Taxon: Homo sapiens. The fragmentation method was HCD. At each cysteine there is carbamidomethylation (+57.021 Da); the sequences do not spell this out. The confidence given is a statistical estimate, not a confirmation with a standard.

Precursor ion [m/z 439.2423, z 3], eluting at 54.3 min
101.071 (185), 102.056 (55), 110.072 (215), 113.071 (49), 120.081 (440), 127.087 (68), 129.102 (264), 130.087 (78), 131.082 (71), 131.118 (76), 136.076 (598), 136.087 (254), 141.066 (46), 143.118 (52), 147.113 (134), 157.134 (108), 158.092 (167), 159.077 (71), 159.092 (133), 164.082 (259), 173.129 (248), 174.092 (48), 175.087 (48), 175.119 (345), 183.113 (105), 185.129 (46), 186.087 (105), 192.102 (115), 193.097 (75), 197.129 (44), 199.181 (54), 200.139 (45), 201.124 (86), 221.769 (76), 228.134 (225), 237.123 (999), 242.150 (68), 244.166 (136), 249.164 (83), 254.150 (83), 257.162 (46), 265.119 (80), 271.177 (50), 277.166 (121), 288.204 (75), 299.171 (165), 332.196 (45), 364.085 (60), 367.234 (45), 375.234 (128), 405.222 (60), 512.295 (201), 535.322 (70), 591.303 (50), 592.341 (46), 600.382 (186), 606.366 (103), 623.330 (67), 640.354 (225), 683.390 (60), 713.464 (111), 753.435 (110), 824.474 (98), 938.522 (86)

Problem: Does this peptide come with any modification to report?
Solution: No reportable modification.

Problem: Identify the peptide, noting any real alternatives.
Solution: TYLNALQHSIR
Confidence: 99%

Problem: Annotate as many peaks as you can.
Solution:
237.123 → a2
136.076 → Y immonium
175.119 → y1
640.354 → y5
110.072 → H immonium
512.295 → y4
101.071 → Q immonium
158.092 → y1-NH3
299.171 → LNA internal
375.234 → y3
753.435 → y6
824.474 → y7
938.522 → y8
265.119 → b2
288.204 → y2
623.330 → y5-NH3
271.177 → y2-NH3